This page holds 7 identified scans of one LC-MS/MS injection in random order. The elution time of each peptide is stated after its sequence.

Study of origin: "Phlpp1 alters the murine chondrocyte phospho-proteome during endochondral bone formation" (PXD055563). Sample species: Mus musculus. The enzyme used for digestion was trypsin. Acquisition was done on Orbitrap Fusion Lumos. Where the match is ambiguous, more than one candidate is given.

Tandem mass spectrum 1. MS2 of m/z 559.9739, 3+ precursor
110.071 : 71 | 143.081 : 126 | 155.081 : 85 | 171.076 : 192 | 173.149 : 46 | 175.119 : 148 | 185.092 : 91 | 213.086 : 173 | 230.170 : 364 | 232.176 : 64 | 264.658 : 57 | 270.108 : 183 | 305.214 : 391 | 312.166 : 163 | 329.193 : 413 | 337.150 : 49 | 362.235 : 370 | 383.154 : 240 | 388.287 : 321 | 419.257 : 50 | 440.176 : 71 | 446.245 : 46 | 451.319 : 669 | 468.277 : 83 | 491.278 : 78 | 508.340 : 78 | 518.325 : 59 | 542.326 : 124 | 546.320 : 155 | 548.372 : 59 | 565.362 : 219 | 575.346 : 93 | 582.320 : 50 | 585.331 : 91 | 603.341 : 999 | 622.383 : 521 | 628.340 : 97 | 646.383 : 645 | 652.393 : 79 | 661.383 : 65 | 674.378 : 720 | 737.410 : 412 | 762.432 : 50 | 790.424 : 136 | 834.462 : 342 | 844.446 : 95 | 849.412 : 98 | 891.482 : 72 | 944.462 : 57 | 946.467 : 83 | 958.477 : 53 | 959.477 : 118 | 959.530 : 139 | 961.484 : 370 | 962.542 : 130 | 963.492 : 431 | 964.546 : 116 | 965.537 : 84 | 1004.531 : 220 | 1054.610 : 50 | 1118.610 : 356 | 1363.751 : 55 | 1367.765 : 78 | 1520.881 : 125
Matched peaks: 603.341 b(4), 674.378 b(5), 451.319 y(1), 646.383 a(5), 622.383 y(3), 737.410 y(4), 305.214 cleaved tag, 362.235 b(1), 834.462 y(5), 383.154 internal P[Oxidation]GPD, 1004.531 y(7), 565.362 y(2), 171.076 internal P[Oxidation]G, 270.108 internal GPD, 213.086 internal PD, 546.320 b(3), 143.081 internal P[Oxidation]G-CO, 844.446 b(7), 575.346 a(4), 185.092 internal PS, 585.331 b(4)-H2O, 155.081 internal GP, 891.482 y(6), 440.176 internal P[Oxidation]GPDG, 518.325 a(3), 446.245 y(6)(2+)
Sequences that fit:
1) [TMTpro]-GPSGAP[Oxidation]GPDGNK[TMTpro]	fairly high
tR = 37.6 min

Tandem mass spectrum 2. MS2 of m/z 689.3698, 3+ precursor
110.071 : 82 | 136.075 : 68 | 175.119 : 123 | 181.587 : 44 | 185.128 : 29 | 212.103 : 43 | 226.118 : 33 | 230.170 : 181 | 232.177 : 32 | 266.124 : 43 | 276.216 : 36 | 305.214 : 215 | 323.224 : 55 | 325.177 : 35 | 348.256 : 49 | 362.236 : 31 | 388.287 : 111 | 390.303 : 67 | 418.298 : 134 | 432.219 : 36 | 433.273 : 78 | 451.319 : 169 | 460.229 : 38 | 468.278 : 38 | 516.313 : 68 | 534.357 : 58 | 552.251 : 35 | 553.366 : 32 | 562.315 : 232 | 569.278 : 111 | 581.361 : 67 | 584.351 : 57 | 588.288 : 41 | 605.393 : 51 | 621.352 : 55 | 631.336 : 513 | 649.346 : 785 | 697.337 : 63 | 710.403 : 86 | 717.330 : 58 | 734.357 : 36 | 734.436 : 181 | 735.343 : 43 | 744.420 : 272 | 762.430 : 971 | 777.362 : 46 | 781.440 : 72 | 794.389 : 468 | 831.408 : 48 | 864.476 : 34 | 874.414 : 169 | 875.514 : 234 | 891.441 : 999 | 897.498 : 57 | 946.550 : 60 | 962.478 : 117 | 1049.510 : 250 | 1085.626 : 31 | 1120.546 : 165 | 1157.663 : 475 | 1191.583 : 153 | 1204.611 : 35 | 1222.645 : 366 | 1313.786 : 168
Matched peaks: 891.441 y(7), 762.430 b(5), 649.346 b(4), 631.336 b(4)-H2O, 794.389 y(6), 744.420 b(5)-H2O, 1049.510 y(9), 875.514 b(6), 562.315 b(3), 305.214 cleaved tag, 734.436 a(5), 874.414 y(7)-NH3, 1120.546 y(10), 1191.583 y(11), 175.119 y(1), 962.478 y(8), 569.278 y(4), 110.071 imm. H, 433.273 b(2), 697.337 y(5), 946.550 b(7), 717.330 internal PPQHQE, 621.352 a(4), 777.362 y(6)-NH3, 266.124 internal QH, 588.288 internal PPQHQ, 460.229 internal PPQH, 432.219 y(3), 552.251 y(4)-NH3, 226.118 internal PQ, 362.236 b(1), 185.128 internal LA
Sequences that fit:
1) [TMTpro]-GAESILAASAPPQHQER	high
tR = 61.9 min

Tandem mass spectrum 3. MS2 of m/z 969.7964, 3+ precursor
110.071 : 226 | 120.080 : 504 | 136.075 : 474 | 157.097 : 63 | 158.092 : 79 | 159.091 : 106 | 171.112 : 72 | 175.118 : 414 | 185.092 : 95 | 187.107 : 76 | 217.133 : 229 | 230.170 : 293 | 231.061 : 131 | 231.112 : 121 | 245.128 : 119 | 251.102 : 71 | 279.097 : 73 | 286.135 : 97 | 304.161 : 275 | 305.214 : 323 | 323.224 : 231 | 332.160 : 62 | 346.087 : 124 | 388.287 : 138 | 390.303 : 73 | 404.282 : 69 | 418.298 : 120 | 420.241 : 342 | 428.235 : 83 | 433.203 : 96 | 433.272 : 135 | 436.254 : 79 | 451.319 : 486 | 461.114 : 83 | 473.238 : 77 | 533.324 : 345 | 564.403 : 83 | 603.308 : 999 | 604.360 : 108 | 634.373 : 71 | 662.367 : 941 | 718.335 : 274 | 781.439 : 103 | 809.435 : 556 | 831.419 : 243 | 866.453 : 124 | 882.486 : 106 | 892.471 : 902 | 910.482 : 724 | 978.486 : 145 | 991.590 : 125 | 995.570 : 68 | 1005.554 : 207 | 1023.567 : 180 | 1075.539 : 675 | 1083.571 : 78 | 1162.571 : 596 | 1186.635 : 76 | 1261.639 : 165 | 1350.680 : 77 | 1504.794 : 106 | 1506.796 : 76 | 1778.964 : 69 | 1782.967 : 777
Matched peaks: 603.308 y(5), 662.367 b(3), 892.471 b(5)-H2O, 910.482 b(5), 1075.539 y(9), 1162.571 y(10), 809.435 b(4), 120.080 imm. F, 136.075 imm. Y, 175.118 y(1), 533.324 b(2), 420.241 b(1), 305.214 cleaved tag, 304.161 y(2), 718.335 y(6), 831.419 y(7), 217.133 internal PF-CO, 1005.554 b(6)-H2O, 1023.567 b(6), 1261.639 y(11), 978.486 y(8), 231.061 internal DD, 346.087 internal DDD, 245.128 internal PF, 882.486 a(5), 781.439 a(4), 433.203 y(3), 185.092 internal SP, 461.114 internal DDDD, 158.092 y(1)-NH3, 473.238 internal PFLD, 187.107 internal VS, 1186.635 b(7), 279.097 internal YD, 171.112 internal GL, 634.373 a(3), 251.102 internal YD-CO, 995.570 a(6), 157.097 internal SP-CO, 332.160 internal SPF
Sequences that fit:
1) [TMTpro]-DLEFTIYDDDDVSPFLDGLEER	high
tR = 122.0 min

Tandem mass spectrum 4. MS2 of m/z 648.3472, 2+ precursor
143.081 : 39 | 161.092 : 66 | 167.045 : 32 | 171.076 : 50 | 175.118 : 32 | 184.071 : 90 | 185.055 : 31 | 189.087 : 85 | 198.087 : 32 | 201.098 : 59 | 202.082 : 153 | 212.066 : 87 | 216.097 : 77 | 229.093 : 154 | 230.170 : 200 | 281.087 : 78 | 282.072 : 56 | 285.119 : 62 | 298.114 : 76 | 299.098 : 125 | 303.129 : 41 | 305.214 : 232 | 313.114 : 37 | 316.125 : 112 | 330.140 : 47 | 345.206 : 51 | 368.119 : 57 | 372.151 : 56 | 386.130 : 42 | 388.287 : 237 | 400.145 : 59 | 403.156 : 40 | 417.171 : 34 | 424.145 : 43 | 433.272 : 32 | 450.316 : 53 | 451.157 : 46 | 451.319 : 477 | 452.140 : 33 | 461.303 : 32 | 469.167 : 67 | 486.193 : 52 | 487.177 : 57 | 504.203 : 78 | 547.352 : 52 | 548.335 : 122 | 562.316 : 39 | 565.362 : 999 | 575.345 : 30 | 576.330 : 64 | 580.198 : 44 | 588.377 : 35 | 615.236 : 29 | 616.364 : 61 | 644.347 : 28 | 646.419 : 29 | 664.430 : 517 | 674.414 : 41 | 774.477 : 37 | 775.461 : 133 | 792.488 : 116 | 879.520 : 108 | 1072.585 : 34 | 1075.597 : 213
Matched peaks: 565.362 y(2), 664.430 y(3), 451.319 y(1), 305.214 cleaved tag, 229.093 internal NN, 202.082 internal SN, 775.461 y(4)-NH3, 548.335 y(2)-NH3, 792.488 y(4), 316.125 internal SNN, 879.520 y(5), 184.071 internal SN-H2O, 189.087 b(2), 504.203 b(5), 216.097 internal SQ, 298.114 internal SNN-H2O, 161.092 a(2), 285.119 b(3)-H2O, 201.098 internal NN-CO, 400.145 b(4)-NH3, 487.177 b(5)-NH3, 547.352 y(2)-H2O, 486.193 b(5)-H2O, 171.076 b(2)-H2O, 330.140 internal NSQ, 303.129 b(3), 403.156 internal SNNS, 774.477 y(4)-H2O, 417.171 b(4), 198.087 internal SQ-H2O, 615.236 b(6)-NH3, 646.419 y(3)-H2O
Sequences that fit:
1) TSNNSQVNK[TMTpro]	high
tR = 21.9 min

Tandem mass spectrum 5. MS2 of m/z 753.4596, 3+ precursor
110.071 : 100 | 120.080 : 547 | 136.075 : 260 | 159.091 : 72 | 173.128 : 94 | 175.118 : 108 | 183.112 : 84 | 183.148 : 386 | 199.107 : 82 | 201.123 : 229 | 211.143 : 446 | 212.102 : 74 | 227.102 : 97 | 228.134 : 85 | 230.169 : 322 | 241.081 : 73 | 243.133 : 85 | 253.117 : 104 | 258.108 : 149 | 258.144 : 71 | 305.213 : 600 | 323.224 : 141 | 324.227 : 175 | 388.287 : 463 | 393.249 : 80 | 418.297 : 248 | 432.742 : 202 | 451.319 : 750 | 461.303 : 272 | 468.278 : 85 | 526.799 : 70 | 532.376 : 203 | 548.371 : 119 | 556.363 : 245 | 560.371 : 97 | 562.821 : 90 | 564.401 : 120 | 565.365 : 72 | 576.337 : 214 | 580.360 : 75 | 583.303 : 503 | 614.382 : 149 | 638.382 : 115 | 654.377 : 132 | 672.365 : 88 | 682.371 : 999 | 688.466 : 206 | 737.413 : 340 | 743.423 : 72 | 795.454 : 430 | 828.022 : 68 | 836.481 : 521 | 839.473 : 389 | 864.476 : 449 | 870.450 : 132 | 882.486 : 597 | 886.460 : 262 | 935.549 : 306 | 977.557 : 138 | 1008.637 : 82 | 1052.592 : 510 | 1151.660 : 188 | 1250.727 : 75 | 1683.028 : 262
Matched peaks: 682.371 b(3), 305.213 cleaved tag, 882.486 b(5), 120.080 imm. F, 1052.592 b(7), 583.303 b(2), 864.476 b(5)-H2O, 795.454 b(4), 1683.028 b(10), 136.075 imm. Y, 576.337 y(5), 688.466 internal GVVK[TMTpro], 1151.660 b(8), 324.227 internal PLL, 977.557 b(6)-H2O, 654.377 a(3), 253.117 y(2), 1008.637 y(6), 1250.727 b(9), 258.144 internal SLG
Sequences that fit:
1) [TMTpro]-DYVISLGVVK[TMTpro]PLLSF	high
tR = 130.4 min

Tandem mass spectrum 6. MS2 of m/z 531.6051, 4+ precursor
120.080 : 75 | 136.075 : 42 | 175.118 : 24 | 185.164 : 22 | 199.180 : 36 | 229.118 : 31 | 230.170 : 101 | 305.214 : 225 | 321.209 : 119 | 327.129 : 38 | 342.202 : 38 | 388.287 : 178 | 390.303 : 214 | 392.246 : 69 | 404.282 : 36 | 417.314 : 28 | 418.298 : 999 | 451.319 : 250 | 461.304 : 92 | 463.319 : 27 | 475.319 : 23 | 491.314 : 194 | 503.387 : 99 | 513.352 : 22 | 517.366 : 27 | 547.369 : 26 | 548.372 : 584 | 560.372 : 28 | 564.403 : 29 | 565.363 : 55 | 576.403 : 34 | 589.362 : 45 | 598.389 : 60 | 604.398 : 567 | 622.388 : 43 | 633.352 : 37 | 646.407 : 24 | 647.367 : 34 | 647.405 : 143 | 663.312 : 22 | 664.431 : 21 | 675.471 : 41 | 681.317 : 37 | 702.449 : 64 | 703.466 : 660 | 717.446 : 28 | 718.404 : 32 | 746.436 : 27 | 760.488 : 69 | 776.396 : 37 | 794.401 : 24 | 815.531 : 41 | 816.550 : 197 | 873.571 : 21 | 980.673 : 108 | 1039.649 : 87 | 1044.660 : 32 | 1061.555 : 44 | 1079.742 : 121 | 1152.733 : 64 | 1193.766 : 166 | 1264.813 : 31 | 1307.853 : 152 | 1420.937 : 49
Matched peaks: 703.466 b(4), 548.372 y(2), 604.398 b(3), 451.319 y(1), 305.214 cleaved tag, 816.550 b(5), 491.314 b(2), 1307.853 y(6), 647.405 internal DVK[TMTpro], 1079.742 y(4), 980.673 y(3), 760.488 internal IDVK[TMTpro], 392.246 b(1), 1420.937 y(7), 675.471 a(4), 342.202 internal IID, 576.403 a(3), 1044.660 b(7), 229.118 internal ID, 463.319 a(2)
Sequences that fit:
1) [TMTpro]-SVLVIIDVK[TMTpro]PK[TMTpro]	high
tR = 103.6 min

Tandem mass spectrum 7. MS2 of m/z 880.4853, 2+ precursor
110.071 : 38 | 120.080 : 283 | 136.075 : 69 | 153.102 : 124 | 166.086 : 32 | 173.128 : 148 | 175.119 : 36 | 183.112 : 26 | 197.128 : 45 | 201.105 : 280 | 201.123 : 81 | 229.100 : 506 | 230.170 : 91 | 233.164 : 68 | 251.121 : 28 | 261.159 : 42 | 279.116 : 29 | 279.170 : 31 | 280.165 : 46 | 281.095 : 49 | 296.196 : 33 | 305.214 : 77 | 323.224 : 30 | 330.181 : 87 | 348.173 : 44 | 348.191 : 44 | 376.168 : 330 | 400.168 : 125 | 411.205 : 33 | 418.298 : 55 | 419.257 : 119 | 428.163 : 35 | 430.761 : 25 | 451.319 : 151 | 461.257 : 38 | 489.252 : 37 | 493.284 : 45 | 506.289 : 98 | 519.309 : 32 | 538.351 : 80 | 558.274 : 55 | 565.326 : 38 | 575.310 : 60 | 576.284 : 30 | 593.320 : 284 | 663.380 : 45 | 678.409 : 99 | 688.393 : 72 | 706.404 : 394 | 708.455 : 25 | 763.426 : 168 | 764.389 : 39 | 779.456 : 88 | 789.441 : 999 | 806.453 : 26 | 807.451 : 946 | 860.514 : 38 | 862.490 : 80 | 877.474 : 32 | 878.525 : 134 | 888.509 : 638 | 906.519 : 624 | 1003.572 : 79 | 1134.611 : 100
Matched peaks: 789.441 b(5)-H2O, 807.451 b(5), 888.509 b(6)-H2O, 906.519 b(6), 229.100 internal PM, 706.404 b(4), 376.168 internal PMF, 593.320 b(3), 120.080 imm. F, 201.105 internal PM-CO, 173.128 internal SL-CO, 878.525 a(6), 419.257 b(1), 1134.611 b(8), 678.409 a(4), 506.289 b(2), 779.456 a(5), 201.123 internal SL, 1003.572 b(7), 305.214 cleaved tag, 688.393 b(4)-H2O, 575.310 b(3)-H2O, 197.128 internal VP, 348.191 y(3)-H2O, 261.159 y(2)-H2O, 565.326 a(3), 489.252 internal PMFL, 166.086 y(1), 279.170 y(2), 576.284 internal PMFLS, 279.116 internal MF, 251.121 internal MF-CO, 183.112 internal SL-H2O
Sequences that fit:
1) [TMTpro]-NSSLTVPMFLSLF	high
tR = 134.1 min